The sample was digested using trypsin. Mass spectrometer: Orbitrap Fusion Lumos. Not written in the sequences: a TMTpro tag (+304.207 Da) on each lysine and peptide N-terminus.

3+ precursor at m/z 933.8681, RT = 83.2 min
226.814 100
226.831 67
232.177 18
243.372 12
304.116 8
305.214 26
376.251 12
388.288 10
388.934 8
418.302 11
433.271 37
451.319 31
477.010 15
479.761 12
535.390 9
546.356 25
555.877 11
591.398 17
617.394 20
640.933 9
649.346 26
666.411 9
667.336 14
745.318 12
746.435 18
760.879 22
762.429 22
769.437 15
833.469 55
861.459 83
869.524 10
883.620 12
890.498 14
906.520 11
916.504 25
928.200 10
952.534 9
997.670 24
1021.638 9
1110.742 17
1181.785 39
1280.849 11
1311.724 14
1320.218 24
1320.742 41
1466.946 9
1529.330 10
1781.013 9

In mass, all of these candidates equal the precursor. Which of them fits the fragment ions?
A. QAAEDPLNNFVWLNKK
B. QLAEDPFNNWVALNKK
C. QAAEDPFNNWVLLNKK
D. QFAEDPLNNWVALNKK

Which one? B, QLAEDPFNNWVALNKK.

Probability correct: 99%
Assigned peaks:
305.214 → cleaved tag
433.271 → b1
451.319 → y1
546.356 → b2
555.877 → y4(2+)
591.398 → y5(2+)
617.394 → b3
640.933 → y6(2+)
746.435 → b4
833.469 → a5
861.459 → b5
883.620 → y2
928.200 → precursor-NH3(3+)
997.670 → y3
1110.742 → y4
1181.785 → y5
1280.849 → y6
1466.946 → y7